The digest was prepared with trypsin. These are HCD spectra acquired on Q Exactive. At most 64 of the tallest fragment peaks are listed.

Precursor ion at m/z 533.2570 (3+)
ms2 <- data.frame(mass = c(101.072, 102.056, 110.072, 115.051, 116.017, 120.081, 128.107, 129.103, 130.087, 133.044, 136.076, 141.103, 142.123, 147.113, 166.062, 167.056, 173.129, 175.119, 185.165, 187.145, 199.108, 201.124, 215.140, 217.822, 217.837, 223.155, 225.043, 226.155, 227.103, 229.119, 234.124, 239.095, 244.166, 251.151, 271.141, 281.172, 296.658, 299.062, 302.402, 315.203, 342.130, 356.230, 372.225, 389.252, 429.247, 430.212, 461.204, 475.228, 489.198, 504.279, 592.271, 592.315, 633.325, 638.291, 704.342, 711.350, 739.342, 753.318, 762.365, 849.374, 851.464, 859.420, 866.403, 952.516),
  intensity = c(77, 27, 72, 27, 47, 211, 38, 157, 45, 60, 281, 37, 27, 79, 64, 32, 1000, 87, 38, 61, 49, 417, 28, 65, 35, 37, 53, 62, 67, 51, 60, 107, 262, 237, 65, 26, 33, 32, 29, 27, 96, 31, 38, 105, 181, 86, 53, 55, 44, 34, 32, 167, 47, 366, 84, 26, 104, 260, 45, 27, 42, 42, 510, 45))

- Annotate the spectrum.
  immonium E	102.056
immonium H	110.072
immonium F	120.081
y1-18	129.103
y1-17	130.087
y1	147.113
a2	223.155
b2	251.151
y2-17	372.225
y2	389.252
y6^2+	430.212
y3	504.279
b5	592.271
y4	633.325
a6	711.350
b6	739.342
y5	762.365
y6	859.420

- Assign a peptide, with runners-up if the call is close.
  LHPEDFPEEDK(gg)K 99%

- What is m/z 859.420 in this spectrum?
  m/z 859.420 = y6; the last 6 residues (PEEDKK), charge 1+.

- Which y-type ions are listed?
  y1, y2, y3, y4, y5 and y6.

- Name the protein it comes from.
  NADH dehydrogenase [ubiquinone] 1 subunit C2 (NDUFC2, O95298), residues 95 to 106.